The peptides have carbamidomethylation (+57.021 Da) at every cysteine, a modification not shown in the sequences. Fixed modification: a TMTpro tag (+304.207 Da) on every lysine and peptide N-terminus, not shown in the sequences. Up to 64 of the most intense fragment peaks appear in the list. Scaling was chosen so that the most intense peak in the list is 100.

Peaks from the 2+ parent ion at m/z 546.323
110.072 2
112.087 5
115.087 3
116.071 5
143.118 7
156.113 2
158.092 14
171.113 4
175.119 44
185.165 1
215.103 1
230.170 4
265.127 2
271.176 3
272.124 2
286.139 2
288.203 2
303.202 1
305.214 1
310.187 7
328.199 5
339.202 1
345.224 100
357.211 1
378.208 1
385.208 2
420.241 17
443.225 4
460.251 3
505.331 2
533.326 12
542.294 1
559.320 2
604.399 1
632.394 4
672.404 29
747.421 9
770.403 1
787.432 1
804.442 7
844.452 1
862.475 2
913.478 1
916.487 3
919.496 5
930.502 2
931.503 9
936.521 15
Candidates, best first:
1. DLEAALR: probable
Modifications: only the fixed ones
Calculated mass: 1090.6307 Da
Bonds covered: 4 of 6
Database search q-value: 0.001
Source protein: Prolyl 3-hydroxylase 2 (P3H2, Q8IVL5)
Position in protein: 66-72
Species: Homo sapiens
Precursor neutral mass: 1090.631 Da
Fragment ions: 112.09: imm. R-NH3, 158.09: y1-NH3, 175.12: y1, 271.18: y2-NH3, 272.12: internal-EAA, 288.20: y2, 305.21: whole tag, 385.21: internal-LEAA, 420.24: b1, 505.33: a2, 533.33: b2, 542.29: y5-NH3, 559.32: y5, 672.40: y6, 804.44: b5

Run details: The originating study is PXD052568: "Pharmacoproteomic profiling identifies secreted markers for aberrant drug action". Sample from Homo sapiens. Conditions of this sample: strain: HepaRG. Protein digestion was performed with trypsin.